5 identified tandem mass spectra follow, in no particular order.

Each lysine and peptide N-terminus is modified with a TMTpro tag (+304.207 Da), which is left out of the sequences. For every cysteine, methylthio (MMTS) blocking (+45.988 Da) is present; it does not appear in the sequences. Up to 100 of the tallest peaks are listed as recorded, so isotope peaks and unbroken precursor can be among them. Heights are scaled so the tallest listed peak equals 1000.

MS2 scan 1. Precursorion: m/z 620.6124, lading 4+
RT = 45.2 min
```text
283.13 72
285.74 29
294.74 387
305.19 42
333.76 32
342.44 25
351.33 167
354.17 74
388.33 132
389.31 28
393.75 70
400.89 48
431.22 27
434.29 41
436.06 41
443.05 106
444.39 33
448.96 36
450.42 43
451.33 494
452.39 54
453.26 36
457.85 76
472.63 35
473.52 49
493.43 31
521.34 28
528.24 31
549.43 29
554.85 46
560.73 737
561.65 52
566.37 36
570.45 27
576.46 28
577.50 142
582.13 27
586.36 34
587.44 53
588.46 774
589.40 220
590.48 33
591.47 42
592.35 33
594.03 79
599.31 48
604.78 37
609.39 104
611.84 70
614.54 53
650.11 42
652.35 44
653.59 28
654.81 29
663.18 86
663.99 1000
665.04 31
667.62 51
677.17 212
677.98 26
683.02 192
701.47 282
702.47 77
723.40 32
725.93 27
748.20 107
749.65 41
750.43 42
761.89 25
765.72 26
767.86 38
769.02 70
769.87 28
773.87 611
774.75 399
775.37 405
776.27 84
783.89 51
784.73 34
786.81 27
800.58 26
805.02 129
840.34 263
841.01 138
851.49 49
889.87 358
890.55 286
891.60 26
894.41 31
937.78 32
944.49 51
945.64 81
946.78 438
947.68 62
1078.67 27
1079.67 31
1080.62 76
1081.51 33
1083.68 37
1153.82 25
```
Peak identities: 451.33 is y1 | 588.46 is y2 | 294.74 is y2 2+ | 701.47 is y3 | 351.33 is y3 2+ | 800.58 is y4 | 1153.82 is y8 | 577.50 is y8 2+ | 683.02 is y14 3+ | 521.34 is b2 | 652.35 is b3 | 723.40 is b4 | 894.41 is b6 | 663.99 is b7 2+ | 748.20 is b9 2+ | 805.02 is b10 2+ | 840.34 is b11 2+ | 889.87 is b12 2+ | 946.78 is b13 2+ | 452.39 is y1 M+1 | 589.40 is y2 M+1 | 702.47 is y3 M+1
Top hit: ESMAGNKPANAVLHK, probability 99%
PTMs: only the fixed ones
Matched intensity: 47%
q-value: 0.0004

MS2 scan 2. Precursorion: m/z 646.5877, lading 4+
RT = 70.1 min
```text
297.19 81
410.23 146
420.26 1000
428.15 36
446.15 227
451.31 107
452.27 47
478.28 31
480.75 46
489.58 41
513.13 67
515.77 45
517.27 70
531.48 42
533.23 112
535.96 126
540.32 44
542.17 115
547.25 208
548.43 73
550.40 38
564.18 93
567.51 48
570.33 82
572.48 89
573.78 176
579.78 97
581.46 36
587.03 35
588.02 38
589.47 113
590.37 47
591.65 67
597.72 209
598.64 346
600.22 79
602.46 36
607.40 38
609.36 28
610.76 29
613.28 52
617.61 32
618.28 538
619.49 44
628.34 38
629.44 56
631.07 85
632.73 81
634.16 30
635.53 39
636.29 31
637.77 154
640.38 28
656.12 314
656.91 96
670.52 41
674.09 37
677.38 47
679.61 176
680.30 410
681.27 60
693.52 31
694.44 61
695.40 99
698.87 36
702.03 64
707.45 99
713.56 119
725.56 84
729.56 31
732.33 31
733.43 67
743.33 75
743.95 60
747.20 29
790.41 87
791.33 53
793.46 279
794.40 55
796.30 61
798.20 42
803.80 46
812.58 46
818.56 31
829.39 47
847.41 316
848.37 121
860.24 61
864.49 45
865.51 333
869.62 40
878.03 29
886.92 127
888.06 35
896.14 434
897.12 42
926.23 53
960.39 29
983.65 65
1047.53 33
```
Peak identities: 446.15 is y4 | 547.25 is y5 | 618.28 is y6 | 790.41 is y8 | 960.39 is y10 | 1047.53 is y11 | 896.14 is y17 2+ | 597.72 is y17 3+ | 533.23 is b2 | 680.30 is b3 | 793.46 is b4 | 725.56 is b9 2+ | 542.17 is b11 3+ | 579.78 is b12 3+ | 598.64 is b13 3+ | 656.12 is b15 3+ | 713.56 is b17 3+ | 428.15 is y4-H2O | 829.39 is y9-H2O | 886.92 is y17-H2O 2+ | 847.41 is y9 or y16 2+ | 548.43 is y5 M+1 | 681.27 is b3 M+1 | 791.33 is y8 M+1 | 794.40 is b4 M+1
Top hit: VEFLPVHWHSSLGGDATGVDR, probability 99%
PTMs: only the fixed ones
Matched intensity: 43%
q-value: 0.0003

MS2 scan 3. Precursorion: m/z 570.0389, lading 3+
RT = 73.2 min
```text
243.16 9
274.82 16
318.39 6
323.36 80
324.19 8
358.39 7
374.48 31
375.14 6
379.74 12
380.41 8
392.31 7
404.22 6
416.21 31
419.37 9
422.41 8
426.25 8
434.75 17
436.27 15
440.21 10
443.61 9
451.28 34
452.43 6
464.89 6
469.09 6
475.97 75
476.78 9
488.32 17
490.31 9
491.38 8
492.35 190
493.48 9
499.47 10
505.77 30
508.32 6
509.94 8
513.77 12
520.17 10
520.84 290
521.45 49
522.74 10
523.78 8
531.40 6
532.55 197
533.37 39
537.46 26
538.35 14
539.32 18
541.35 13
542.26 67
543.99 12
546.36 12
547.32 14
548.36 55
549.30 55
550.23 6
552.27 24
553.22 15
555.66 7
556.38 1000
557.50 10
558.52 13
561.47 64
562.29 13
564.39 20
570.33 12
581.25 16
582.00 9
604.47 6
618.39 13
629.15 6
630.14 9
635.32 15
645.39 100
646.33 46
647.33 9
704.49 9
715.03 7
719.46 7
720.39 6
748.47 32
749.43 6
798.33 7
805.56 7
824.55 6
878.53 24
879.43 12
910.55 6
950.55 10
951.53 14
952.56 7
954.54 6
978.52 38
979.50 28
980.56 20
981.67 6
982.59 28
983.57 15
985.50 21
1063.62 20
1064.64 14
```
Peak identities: 451.28 is y1 | 548.36 is y2 | 645.39 is y3 | 323.36 is y3 2+ | 475.97 is b7 2+ | 1063.62 is b8 | 532.55 is b8 2+ | 452.43 is y1 M+1 | 646.33 is y3 M+1 | 1064.64 is b8 M+1
Top hit: APAPPLVLPPK, probability 90%
PTMs: only the fixed ones
Matched intensity: 18%
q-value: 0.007

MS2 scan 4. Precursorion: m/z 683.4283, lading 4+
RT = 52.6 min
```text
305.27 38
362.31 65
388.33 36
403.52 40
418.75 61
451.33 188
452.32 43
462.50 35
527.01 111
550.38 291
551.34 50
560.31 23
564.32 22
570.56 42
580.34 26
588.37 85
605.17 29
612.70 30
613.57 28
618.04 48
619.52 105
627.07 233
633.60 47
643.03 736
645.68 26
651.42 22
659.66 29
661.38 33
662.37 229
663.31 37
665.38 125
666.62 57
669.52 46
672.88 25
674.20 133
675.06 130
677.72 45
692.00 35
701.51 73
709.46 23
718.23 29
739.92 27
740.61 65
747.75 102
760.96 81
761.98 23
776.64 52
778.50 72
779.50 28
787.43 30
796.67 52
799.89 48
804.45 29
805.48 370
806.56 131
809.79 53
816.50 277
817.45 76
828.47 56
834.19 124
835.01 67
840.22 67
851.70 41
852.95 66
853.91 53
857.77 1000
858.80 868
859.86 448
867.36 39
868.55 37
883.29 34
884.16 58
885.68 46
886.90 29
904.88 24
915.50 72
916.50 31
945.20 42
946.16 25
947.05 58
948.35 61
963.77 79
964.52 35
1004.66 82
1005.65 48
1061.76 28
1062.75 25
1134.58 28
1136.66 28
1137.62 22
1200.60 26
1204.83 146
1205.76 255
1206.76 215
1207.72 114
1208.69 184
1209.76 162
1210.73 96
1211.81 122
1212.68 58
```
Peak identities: 451.33 is y1 | 580.34 is y2 | 805.48 is y4 | 619.52 is y5 2+ | 527.01 is b4 2+ | 627.07 is b6 2+ | 747.75 is b8 2+ | 643.03 is b9 3+ | 760.96 is b12 3+ | 452.32 is y1 M+1 | 806.56 is y4 M+1
Top hit: VKSESLIQKPQEK, probability 99%
PTMs: only the fixed ones
Matched intensity: 21%
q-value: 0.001

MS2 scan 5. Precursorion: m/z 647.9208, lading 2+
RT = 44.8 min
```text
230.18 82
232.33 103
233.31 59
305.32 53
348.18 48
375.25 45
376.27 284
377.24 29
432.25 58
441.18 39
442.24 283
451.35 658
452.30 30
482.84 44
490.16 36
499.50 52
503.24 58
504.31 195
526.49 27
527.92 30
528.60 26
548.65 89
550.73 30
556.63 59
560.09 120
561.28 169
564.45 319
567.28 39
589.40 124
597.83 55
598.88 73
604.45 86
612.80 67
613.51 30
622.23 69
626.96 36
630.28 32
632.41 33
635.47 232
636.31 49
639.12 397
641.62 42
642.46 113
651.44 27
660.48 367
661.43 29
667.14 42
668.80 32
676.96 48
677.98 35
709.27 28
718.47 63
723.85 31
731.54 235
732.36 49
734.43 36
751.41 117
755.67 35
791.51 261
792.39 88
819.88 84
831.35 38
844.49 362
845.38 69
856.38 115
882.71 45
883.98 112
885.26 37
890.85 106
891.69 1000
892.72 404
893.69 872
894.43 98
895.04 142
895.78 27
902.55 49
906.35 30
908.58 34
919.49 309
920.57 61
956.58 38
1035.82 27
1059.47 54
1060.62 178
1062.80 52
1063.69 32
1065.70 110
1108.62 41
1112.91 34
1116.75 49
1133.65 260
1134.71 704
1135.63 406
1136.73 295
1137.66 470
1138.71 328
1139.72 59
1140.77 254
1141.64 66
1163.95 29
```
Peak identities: 451.35 is y1 | 564.45 is y2 | 635.47 is y3 | 791.51 is y5 | 919.49 is y6 | 376.27 is b1 | 504.31 is b2 | 561.28 is b3 | 660.48 is b4 | 731.54 is b5 | 844.49 is b6 | 902.55 is y6-NH3 | 642.46 is b4-H2O | 348.18 is a1 | 632.41 is a4 | 639.12 is precursor-H2O 2+ | 377.24 is b1 M+1 | 452.30 is y1 M+1 | 636.31 is y3 M+1 | 661.43 is b4 M+1 | 732.36 is b5 M+1 | 792.39 is y5 M+1 | 845.38 is b6 M+1 | 920.57 is y6 M+1
Top hit: AQGVAIK, probability 99%
PTMs: only the fixed ones
Matched intensity: 33%
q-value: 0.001

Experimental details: Organism(s): Homo sapiens. Sample details: strain: neuroblastoma cell line expressing inducible ALK-BirA*; material: cells; extract: streptavidin pull-down of biotinylated proteins. The protease here was trypsin. Mass spectrometer Orbitrap Fusion Lumos, fragmentation CID. Low-resolution MS/MS; allow 0.5 m/z on fragment masses.